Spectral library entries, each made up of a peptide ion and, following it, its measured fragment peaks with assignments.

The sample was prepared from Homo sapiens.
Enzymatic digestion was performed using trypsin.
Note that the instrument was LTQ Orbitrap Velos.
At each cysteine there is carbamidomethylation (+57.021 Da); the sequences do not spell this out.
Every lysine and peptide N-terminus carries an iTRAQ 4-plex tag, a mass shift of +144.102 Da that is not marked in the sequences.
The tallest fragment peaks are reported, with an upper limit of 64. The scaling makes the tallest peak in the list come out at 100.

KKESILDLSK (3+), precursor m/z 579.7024
110.07	8
163.12	20
175.12	3
228.18	4
291.22	28 y1
315.22	3
331.26	3
345.26	3 b2(2+)
378.25	27 y2
395.78	9
408.78	3
409.78	23 b3(2+)
438.29	3
439.30	9
443.29	3
443.79	3
444.29	30 b4-H2O(2+)
444.43	3
444.48	12
452.79	3
453.29	22 b4(2+)
473.32	3 y3-H2O
480.83	2
486.83	5
491.33	58 y3
494.83	7
495.84	59
500.83	12 b5-H2O(2+)
508.84	4
509.34	8
509.84	37 b5(2+)
531.67	2
547.68	2
552.38	11
565.38	2
565.88	3
566.38	26 b6(2+)
570.04	2
573.03	3
573.70	15 precursor-H2O(3+)
574.89	3
603.31	4
606.36	41 y4
614.89	3 b7-H2O(2+)
622.89	11
623.39	13
623.89	100 b7(2+)
660.90	4 y9(2+)
680.44	8 b8(2+)
714.94	3 b9-H2O(2+)
719.44	33 y5
723.95	3 b9(2+)
732.96	5
788.00	4
796.00	6
796.51	9
797.00	63
826.48	2
832.53	4 y6
887.57	2 b4-H2O
919.56	6 y7
1102.67	5
1246.79	2 b7
1448.91	3
How sure: 0.99

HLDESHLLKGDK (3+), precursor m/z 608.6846
110.07	34 imm H
136.08	8
145.11	28
161.12	5
163.12	100
175.12	15
179.07	7
221.09	5
223.16	7
228.18	9
239.10	4
251.15	8
282.17	6 b1
285.01	7
291.22	74 y1
299.06	5
301.20	7
355.07	34
388.27	8
390.29	6
404.30	9
418.21	6
424.78	11 y5(2+)
432.21	10 b6(2+)
444.03	5
444.23	10
444.28	73
444.44	13
444.54	20
447.28	4
463.27	18 y3
481.32	10 y6(2+)
486.31	4
497.26	7
510.28	13 b3
514.26	9
522.32	5
533.82	5
537.35	16
549.85	6 y7(2+)
554.98	8
555.32	10
568.31	7
582.25	5
593.36	15 y8(2+)
596.83	8
610.34	11
636.42	8
657.89	13 y9(2+)
704.44	7
708.34	5 b5-H2O
711.39	6
715.40	16 y10(2+)
735.46	13 y4
759.92	12
767.42	7 b11(2+)
771.95	20 y11(2+)
831.47	5
831.97	10
832.48	7
839.48	10
840.47	46
848.55	12 y5
890.45	5
How sure: 0.99

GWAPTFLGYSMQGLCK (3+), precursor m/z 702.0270
104.05	6 imm M
110.07	27
120.08	67 imm F
133.04	12 imm C(cam)
136.08	73 imm Y
143.08	6
145.11	23
159.09	7 imm W
163.12	35
175.12	19
193.10	9
219.15	6
228.18	9
251.10	6 internal YS
290.11	7
291.22	100 y1
318.70	9
366.20	6
375.72	7
388.21	10 b2
388.27	9
392.26	18
393.71	15
404.30	10
429.09	38
444.26	18
444.44	6
444.51	26
451.25	53 y2
459.25	63 b3
461.21	6
463.30	23
523.29	6
534.30	7
564.33	12 y3
578.33	29
591.32	6
609.86	10
621.35	67 y4
639.34	37 b5-H2O
657.35	23 b5
657.46	11
677.40	16
681.41	14
692.37	9
693.90	9
694.39	9
700.42	17
711.42	7
716.41	6
731.40	8
732.38	28 y5-NH3
749.41	14 y5
776.42	12 a6
786.41	22 b6-H2O
804.42	31 b6
824.46	21
830.41	6
848.43	8
880.45	10 y6
917.50	8 b7
939.42	9
967.49	11 y7
974.52	16 b8
How sure: 0.99